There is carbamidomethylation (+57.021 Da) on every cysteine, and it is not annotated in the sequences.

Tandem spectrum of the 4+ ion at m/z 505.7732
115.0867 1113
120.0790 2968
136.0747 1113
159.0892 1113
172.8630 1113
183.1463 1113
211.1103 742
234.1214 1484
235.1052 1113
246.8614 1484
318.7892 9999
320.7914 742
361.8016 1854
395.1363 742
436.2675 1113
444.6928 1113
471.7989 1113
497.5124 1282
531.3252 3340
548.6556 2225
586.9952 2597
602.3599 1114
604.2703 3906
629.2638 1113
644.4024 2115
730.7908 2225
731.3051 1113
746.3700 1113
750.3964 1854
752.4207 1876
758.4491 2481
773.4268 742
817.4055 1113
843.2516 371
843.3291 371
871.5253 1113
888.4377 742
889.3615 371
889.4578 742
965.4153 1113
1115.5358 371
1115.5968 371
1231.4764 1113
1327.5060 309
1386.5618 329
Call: NFDFRPGMIAINLDLKR
Estimated confidence: very high, 99%
Not ruled out: none
Precursor mass error: -4.3 ppm | Explained intensity: 32% | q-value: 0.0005 | Observed mass: 2019.064 Da
Peak identities:
| m/z | ion |
|---|---|
| 120.0790 | immonium F |
| 234.1214 | a_2 |
| 436.2675 | y_7++ |
| 471.7989 | y_8++ |
| 531.3252 | y_4 |
| 548.6556 | y_14+++ |
| 586.9952 | y_15+++ |
| 644.4024 | y_5 |
| 758.4491 | y_6 |
| 871.5253 | y_7 |
| 965.4153 | b_8 |

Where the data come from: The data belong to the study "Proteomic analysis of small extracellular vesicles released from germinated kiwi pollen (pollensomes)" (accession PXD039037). Species: Actinidia chinensis. Sample conditions: material: extracellular vesicles from pollen; treatment: germinated pollen; medium: germination medium (10% sucrose, boric acid, calcium nitrate). Proteolysis: trypsin. Acquisition was done on TripleTOF 6600.